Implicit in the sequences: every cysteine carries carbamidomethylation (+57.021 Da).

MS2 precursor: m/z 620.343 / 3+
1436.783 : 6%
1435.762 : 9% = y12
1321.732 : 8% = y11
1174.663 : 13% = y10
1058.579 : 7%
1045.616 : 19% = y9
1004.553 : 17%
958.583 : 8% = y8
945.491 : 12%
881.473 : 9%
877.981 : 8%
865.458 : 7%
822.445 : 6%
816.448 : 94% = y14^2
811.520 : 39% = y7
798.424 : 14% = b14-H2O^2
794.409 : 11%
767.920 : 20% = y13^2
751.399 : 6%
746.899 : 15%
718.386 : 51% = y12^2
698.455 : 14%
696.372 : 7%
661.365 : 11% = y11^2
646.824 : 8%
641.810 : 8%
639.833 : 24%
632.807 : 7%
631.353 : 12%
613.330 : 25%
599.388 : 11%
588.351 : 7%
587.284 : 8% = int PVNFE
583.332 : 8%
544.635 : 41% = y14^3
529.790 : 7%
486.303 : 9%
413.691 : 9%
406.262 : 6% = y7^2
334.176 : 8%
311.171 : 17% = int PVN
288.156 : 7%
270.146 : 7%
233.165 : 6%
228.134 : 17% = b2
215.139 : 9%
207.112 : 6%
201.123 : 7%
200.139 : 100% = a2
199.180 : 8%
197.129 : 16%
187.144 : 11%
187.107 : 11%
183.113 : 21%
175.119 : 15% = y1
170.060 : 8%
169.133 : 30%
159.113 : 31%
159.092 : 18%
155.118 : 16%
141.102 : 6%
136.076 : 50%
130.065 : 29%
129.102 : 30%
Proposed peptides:
- NLPVNFESFPLKQVAR	0.99
Mods: none
Elemental formula: C86H135N23O23
Theoretical neutral mass: 1858.0101 Da
Bonds covered: 9 of 15
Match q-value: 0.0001
Protein match: Isoform 3 of Double-stranded RNA-binding protein Staufen homolog 1 (STAU1, O95793-3)
Residues: 116-131
Species: Homo sapiens
Observed mass: 1858.007 Da
Order taken from the database: N1-L2, P10-A15

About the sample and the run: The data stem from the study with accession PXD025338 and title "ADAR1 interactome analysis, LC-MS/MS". The sample material stems from Homo sapiens. Sample details: strain: HEK-293T; material: cells. The protease used was trypsin. Mass spectrometer Q Exactive, fragmentation HCD.